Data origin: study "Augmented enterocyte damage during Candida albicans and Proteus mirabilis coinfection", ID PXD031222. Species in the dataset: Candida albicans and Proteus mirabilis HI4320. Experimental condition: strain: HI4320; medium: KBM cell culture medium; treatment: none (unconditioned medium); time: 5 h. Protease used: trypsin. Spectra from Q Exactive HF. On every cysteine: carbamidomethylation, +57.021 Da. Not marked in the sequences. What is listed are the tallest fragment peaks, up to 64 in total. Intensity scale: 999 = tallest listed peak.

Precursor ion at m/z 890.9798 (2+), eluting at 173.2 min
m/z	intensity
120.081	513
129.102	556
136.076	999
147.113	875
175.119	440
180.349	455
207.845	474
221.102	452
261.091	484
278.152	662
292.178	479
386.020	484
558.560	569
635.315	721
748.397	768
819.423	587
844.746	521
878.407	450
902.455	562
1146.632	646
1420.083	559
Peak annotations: nothing assigned
Match: unknown
Precursor neutral mass: 1779.945 Da